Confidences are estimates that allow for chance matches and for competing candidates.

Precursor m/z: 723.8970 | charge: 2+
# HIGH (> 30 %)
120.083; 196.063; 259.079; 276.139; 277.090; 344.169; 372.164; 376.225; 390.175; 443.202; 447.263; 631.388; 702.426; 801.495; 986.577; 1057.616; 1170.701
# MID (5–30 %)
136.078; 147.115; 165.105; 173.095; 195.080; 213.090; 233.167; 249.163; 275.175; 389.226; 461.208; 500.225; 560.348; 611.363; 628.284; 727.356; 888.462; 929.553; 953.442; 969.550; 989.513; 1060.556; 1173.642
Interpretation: EM[Oxidation]IAGQVAALATQK
Match confidence: 99%
Alternative assignments: none in contention
Calculated mass: 1445.7548 Da
Mass error: +17.0 ppm
Matched intensity: 75%
Observed mass: 1445.779 Da
Order not fixed by the main ion series: E1-M2
Peaks accounted for:
- y1, 147.115
- AT internal, 173.095
- b2-CH4SO, 213.090
- b2-H2O, 259.079
- y2, 275.175
- b2, 277.090
- b3-H2O, 372.164
- y3, 376.225
- b3, 390.175
- b4-H2O, 443.202
- y4, 447.263
- b4, 461.208
- b5-H2O, 500.225
- y5, 560.348
- b6-H2O, 628.284
- y6, 631.388
- y7, 702.426
- b7-H2O, 727.356
- y8, 801.495
- y9, 929.553
- y10-NH3, 969.550
- y10, 986.577
- y11, 1057.616
- y12, 1170.701

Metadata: Experimental condition: material: bacterial cells; medium: meat simulation medium; time: exponential growth phase. Digest: trypsin. The instrument was Q Exactive HF-X, and the fragmentation method was HCD.